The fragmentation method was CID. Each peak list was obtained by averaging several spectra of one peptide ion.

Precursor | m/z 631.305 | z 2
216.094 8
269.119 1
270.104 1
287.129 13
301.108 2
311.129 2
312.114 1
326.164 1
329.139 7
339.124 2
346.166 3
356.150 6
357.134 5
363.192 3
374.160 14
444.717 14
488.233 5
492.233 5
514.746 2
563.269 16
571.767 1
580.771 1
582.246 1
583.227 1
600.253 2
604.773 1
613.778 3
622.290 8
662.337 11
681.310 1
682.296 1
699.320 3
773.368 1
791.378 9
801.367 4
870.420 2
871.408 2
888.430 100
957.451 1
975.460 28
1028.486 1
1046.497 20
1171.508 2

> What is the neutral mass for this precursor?
1260.595 Da, calculated as (m/z − 1.00728) × 2.

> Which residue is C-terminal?
R, that is, arginine.

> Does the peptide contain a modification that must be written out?
Nope.

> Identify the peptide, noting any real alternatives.
* TNASPEVAESTR, probability 0.99

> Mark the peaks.
y3 at 363.19, y4 at 492.23, y5 at 563.27, y6 at 662.34, y7 at 791.38, y8 at 888.43, y8 2+ at 444.72, y9 at 975.46, y9 2+ at 488.23, y10 at 1046.50, y11 2+ at 580.77, b2 at 216.09, b3 at 287.13, b4 at 374.16, b6 at 600.25, b7 at 699.32, y3-NH3 at 346.17, y7-H2O at 773.37, y8-H2O at 870.42, y8-NH3 at 871.41, y9-H2O at 957.45, y10-H2O at 1028.49, y10-H2O 2+ at 514.75, y11-H2O 2+ at 571.77, b3-H2O at 269.12, b3-NH3 at 270.10, b4-H2O at 356.15, b4-NH3 at 357.13, b6-H2O at 582.25, b6-NH3 at 583.23, b7-H2O at 681.31, b7-NH3 at 682.30, precursor-H2O 2+ at 622.29, internal-PEV at 326.16

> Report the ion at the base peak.
Assignment for m/z 888.430: y8, i.e. the last 8 residues (PEVAESTR), charge 1+.